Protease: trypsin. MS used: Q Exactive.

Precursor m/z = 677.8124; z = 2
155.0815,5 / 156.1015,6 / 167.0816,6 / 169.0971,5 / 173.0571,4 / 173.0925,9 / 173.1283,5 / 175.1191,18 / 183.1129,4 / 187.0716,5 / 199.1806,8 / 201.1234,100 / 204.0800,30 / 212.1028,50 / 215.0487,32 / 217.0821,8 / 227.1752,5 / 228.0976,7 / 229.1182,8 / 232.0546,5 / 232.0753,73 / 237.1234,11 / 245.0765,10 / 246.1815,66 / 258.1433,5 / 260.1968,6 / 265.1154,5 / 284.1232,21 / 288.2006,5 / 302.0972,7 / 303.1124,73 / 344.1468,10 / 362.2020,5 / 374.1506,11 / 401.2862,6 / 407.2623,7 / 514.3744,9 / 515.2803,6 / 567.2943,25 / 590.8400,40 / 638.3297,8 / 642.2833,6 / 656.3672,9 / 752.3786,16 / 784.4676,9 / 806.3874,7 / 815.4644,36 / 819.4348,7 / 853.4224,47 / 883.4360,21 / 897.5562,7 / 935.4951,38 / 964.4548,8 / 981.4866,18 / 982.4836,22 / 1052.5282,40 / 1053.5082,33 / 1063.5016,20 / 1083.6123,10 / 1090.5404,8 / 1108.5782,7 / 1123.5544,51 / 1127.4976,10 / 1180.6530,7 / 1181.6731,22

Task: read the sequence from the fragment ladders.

Precursor m/z = 677.8124, charge = 2+, neutral mass = 1353.610 Da.

y ions read from the C-terminal end; the starting point is water plus a proton (19.018):
y2 260.1968: +241.1790 = a gap that fits K + L/I (order open)
y3 407.2623: +147.0655 = F
y4 567.2943: +160.0320 = C(+57.02)
y5 638.3297: +71.0354 = A
y6 752.3786: +114.0489 = N
y7 853.4224: +101.0438 = T
y8 981.4866: +128.0642 = Q
y9 1052.5282: +71.0416 = A
y10 1123.5544: +71.0262 = A
Step from the last y ion to MH+: 231.06 = a gap that fits A + C(+57.02) (order open)

From the N-terminus, the b series, with one proton (1.007) as its origin:
b2 232.0753: +231.0680 = a gap that fits A + C(+57.02) (order open)
b3 303.1124: +71.0371 = A
b4 374.1506: +71.0382 = A

Together the steps give <gap 231.0680>AAQTNAC(cam)F<gap 241.1790>, with each open stretch written as its mass.

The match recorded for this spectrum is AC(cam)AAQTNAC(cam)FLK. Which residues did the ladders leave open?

AC(cam) weighs 231.068, for the gap of 231.0680.
LK weighs 241.179, for the gap of 241.1790.
Peptide mass: 1353.617 Da (calculated).

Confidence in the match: 99%
Fragment matches: 260.1968 y2; 407.2623 y3; 567.2943 y4; 638.3297 y5; 752.3786 y6; 853.4224 y7; 981.4866 y8; 1052.5282 y9; 1123.5544 y10; 232.0753 b2; 303.1124 b3; 374.1506 b4; 964.4548 y8-NH3; 204.0800 a2; 982.4836 y8 13C